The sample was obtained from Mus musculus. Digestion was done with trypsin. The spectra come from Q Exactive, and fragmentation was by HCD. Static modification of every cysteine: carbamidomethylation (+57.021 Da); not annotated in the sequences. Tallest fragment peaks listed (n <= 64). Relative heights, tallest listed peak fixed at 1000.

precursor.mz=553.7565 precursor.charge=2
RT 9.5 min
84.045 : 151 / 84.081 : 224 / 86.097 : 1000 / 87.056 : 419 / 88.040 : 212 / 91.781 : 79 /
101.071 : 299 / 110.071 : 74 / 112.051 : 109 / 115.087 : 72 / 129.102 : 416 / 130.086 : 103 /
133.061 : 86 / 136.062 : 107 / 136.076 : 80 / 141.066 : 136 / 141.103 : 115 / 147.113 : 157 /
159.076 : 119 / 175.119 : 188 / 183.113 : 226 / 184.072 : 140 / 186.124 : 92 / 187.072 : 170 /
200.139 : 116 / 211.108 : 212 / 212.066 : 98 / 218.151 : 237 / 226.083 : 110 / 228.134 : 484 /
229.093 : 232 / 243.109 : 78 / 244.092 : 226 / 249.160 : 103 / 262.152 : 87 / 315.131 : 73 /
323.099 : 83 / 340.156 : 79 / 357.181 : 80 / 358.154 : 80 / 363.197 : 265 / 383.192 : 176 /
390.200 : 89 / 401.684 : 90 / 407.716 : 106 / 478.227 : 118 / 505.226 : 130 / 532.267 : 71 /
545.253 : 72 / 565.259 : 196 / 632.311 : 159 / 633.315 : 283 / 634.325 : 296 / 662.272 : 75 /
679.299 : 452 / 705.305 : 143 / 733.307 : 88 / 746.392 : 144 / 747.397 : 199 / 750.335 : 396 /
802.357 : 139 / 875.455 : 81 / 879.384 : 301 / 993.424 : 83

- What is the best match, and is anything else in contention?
    LNEANSDTSR	almost certain, 99%

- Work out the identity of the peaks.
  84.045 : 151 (immonium E-H2O) / 84.081 : 224 (?) / 86.097 : 1000 (immonium L/I) / 87.056 : 419 (immonium N) / 88.040 : 212 (immonium D) / 91.781 : 79 (?) /
101.071 : 299 (?) / 110.071 : 74 (?) / 112.051 : 109 (?) / 115.087 : 72 (?) / 129.102 : 416 (?) / 130.086 : 103 (?) /
133.061 : 86 (?) / 136.062 : 107 (?) / 136.076 : 80 (?) / 141.066 : 136 (?) / 141.103 : 115 (?) / 147.113 : 157 (?) /
159.076 : 119 (?) / 175.119 : 188 (y1) / 183.113 : 226 (?) / 184.072 : 140 (?) / 186.124 : 92 (?) / 187.072 : 170 (?) /
200.139 : 116 (a2) / 211.108 : 212 (b2-NH3) / 212.066 : 98 (?) / 218.151 : 237 (?) / 226.083 : 110 (?) / 228.134 : 484 (b2) /
229.093 : 232 (?) / 243.109 : 78 (?) / 244.092 : 226 (?) / 249.160 : 103 (?) / 262.152 : 87 (y2) / 315.131 : 73 (int. NEA) /
323.099 : 83 (?) / 340.156 : 79 (y6++) / 357.181 : 80 (b3) / 358.154 : 80 (?) / 363.197 : 265 (y3) / 383.192 : 176 (?) /
390.200 : 89 (?) / 401.684 : 90 (?) / 407.716 : 106 (?) / 478.227 : 118 (y4) / 505.226 : 130 (?) / 532.267 : 71 (?) /
545.253 : 72 (prec-NH3++) / 565.259 : 196 (y5) / 632.311 : 159 (?) / 633.315 : 283 (?) / 634.325 : 296 (?) / 662.272 : 75 (y6-NH3) /
679.299 : 452 (y6) / 705.305 : 143 (?) / 733.307 : 88 (y7-NH3) / 746.392 : 144 (?) / 747.397 : 199 (?) / 750.335 : 396 (y7) /
802.357 : 139 (?) / 875.455 : 81 (?) / 879.384 : 301 (y8) / 993.424 : 83 (y9)

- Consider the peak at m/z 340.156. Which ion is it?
  The m/z 340.156 peak is y6++, meaning the last 6 residues (NSDTSR), charge 2+.

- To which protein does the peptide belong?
  Ran-binding protein 3 (Ranbp3, Q9CT10), residues 261 to 270.

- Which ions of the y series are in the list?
  y1, y2, y3, y4, y5, y6, y7, y8 and y9.

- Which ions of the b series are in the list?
  b2 and b3.